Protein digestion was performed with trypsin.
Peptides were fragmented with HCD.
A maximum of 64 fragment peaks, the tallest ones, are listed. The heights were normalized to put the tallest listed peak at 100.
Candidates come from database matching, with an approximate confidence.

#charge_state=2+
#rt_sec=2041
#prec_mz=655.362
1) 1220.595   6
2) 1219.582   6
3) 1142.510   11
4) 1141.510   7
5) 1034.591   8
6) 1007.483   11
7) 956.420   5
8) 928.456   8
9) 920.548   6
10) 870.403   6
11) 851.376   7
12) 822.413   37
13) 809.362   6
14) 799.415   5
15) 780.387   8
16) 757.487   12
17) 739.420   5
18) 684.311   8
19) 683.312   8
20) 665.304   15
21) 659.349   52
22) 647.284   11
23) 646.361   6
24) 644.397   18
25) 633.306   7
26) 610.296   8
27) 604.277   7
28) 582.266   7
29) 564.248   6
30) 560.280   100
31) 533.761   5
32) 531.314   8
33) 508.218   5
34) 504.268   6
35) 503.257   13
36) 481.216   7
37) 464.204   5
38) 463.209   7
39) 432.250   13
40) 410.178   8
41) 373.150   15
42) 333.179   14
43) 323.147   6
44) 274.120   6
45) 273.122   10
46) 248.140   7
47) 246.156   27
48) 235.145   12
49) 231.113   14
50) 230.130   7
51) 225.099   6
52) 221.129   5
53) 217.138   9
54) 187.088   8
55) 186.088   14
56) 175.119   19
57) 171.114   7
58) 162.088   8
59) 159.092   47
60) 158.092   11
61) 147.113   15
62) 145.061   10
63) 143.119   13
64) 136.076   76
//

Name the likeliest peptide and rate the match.
- QFNYILVVGEK, probability 0.99

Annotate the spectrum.
147.11 y1 | 333.18 y3 | 432.25 y4 | 531.31 y5 | 644.40 y6 | 757.49 y7 | 920.55 y8 | 1034.59 y9 | 373.15 b3-NH3 | 248.14 a2 | 646.36 precursor-H2O++ | 136.08 Y immonium
Likely interfering peptide: NAHSATTWSGQYVGGAEAR, charge 3, m/z 654.97; its peaks: 175.12 y1 | 186.09 b2 | 246.16 y2 | 323.15 b3 | 410.18 b4 | 481.22 b5 | 503.26 y5 | 560.28 y6 | 582.27 b6 | 659.35 y7 | 683.31 b7 | 822.41 y8 | 956.42 b9 | 1141.51 b11